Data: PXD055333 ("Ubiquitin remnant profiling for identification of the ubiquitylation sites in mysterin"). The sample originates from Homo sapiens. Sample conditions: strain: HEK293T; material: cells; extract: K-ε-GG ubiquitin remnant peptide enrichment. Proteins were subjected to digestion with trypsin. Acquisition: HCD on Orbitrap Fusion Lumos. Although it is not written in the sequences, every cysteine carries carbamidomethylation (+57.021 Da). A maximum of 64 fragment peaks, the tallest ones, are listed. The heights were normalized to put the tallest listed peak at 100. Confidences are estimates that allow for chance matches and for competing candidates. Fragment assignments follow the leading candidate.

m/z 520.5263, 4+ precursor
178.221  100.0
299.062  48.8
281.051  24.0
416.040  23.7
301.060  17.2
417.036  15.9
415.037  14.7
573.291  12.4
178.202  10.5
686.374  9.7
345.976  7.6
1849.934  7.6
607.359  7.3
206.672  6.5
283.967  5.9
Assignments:
607.36	y4
1849.93	y15
573.29	b5
686.37	b6 +I
Best candidate: TKDDIIICEIGDVFK[GG]AK
Match probability: 85%
Runners-up: TKDDIIICEIGDVFKAK[GG], probability 5%
These differ only in where the modification sits.
Modified residues: a diglycine remnant of ubiquitin on K15
Chemical formula: C91H151N23O30S
Precursor error: +2.1 ppm
Bond coverage: 4 of 16
Taxon: Homo sapiens
Order taken from the database: T1-K2, D3-I5, I7-V13, F14-K17